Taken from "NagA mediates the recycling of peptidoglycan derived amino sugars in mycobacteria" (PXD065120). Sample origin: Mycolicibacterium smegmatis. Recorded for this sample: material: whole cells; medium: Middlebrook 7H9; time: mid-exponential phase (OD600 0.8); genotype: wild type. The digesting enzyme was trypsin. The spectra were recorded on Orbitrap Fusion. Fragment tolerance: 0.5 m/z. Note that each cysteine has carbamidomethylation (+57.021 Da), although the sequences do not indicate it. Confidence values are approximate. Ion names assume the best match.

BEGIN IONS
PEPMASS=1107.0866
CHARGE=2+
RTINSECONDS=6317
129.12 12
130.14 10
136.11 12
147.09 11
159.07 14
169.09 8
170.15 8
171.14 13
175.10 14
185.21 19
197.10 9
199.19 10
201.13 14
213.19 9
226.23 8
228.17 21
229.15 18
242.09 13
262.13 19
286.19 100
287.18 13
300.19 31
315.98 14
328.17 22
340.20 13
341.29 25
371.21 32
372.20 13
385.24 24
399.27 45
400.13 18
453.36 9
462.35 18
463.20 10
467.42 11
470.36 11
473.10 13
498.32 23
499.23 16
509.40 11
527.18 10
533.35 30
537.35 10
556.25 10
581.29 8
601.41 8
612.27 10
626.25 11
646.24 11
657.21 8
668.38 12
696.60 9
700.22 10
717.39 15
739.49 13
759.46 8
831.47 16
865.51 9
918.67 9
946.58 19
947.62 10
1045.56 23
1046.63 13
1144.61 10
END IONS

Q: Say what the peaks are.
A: 129.12: y1-18, 147.09: y1, 171.14: b2, 262.13: y2, 286.19: b3, 371.21: a4, 399.27: b4, 462.35: y4, 470.36: a5, 498.32: b5, 533.35: y5, 626.25: b6, 717.39: y7, 739.49: b7, 831.47: y8, 946.58: y9, 947.62: y9 isotope, 1045.56: y10, 1046.63: y10 isotope, 1144.61: y11

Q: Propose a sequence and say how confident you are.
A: VADLVQLNSEVVDNALATVDK
Reliability: near certain, 99%
Runners-up: none